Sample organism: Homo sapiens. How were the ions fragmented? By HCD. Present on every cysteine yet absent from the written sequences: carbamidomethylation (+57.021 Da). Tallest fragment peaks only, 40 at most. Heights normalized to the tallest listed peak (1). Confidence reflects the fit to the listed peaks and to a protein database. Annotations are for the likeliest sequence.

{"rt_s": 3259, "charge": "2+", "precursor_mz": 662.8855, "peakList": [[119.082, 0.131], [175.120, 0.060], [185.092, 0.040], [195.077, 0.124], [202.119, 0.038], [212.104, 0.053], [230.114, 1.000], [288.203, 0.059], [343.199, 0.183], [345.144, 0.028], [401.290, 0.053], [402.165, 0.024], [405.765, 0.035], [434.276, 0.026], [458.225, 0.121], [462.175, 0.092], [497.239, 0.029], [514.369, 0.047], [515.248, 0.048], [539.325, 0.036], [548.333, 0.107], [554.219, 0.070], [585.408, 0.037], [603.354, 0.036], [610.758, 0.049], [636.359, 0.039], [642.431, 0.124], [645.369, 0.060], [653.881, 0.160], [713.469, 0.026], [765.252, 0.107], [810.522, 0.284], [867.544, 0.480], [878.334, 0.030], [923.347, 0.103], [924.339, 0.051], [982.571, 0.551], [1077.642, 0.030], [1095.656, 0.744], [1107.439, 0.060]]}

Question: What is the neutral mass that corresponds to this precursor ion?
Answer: That works out to 1323.756 Da: (m/z − 1.00728) × 2.

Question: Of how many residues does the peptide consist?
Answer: 13 amino acid residues.

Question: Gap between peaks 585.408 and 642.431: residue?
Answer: Subtraction gives 57.023, which matches the residue mass of glycine (G) (57.021).

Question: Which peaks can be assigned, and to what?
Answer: 230.114 is b2 | 1095.656 is y11 | 982.571 is y10 | 867.544 is y9 | 810.522 is y8 | 343.199 is b3 | 653.881 is p-H2O^2+ | 642.431 is y6 | 458.225 is b4 | 548.333 is y11^2+ | 175.120 is y1 | 288.203 is y2 | 401.290 is y3 | 212.104 is b2-H2O | 515.248 is b5 | 514.369 is y4 | 202.119 is a2 | 585.408 is y5 | 539.325 is y11-H2O^2+ | 603.354 is y12-H2O^2+ | 405.765 is y8^2+ | 1077.642 is y11-H2O | 497.239 is b5-H2O | 713.469 is y7 | 434.276 is y9^2+

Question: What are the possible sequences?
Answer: TQLDGPAGALLLR
Posterior probability: 99%

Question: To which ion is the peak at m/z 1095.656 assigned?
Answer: m/z 1095.656 corresponds to y11, i.e. the last 11 residues (LDGPAGALLLR), charge 1+.

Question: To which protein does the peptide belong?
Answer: Vasopressin-neurophysin 2-copeptin (AVP, P01185), residues 133 to 145.

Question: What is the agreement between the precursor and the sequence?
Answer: +4.1 ppm, based on a calculated m/z of 662.8828.